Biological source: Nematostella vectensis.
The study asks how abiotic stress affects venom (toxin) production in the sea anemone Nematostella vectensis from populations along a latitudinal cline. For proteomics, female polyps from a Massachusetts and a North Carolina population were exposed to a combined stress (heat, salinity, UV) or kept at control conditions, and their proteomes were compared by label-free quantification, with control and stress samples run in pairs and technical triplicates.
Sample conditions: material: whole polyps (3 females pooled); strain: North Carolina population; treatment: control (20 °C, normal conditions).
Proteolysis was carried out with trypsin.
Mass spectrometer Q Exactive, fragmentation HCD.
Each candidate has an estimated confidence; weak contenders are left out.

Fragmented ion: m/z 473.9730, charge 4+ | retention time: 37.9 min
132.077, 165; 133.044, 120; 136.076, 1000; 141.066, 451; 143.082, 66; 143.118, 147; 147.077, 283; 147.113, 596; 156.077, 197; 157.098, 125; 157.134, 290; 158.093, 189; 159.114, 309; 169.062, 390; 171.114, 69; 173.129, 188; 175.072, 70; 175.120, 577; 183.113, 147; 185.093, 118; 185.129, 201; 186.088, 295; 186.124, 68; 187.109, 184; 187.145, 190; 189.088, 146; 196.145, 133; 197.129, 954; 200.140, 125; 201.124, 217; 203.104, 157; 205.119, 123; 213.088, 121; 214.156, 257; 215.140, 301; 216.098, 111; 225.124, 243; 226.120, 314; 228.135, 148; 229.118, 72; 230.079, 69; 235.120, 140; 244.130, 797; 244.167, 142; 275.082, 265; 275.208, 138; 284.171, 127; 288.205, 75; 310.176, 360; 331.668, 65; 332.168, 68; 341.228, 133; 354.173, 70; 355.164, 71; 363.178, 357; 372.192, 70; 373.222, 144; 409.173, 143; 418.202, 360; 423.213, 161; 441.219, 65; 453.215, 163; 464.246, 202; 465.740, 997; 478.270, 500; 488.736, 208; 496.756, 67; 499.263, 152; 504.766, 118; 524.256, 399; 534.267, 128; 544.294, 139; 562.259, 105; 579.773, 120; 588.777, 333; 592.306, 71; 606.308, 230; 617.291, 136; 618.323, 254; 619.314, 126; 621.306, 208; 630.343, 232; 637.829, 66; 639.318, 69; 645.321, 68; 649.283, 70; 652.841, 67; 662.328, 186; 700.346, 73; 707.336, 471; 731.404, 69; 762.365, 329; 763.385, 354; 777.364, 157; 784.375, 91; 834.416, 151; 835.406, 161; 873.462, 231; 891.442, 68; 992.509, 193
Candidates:
1. NC(cam)NLNSGDKIDYSQHK - probable, 90%
Mass error: +7.7 ppm | Explained intensity: 13% | Cleavages seen: 7 of 15 | Species: Nematostella vectensis | Stretches of unproven order: N1-C2, N3-N5, S6-I10, S13-Q14
Peak assignments: 133.044 = imm(C(cam)), 136.076 = imm(Y), 147.113 = y1, 275.082 = b2, 284.171 = y2, 331.668 = y5^2, 499.263 = y4, 639.318 = y11^2, 662.328 = y5, 777.364 = y6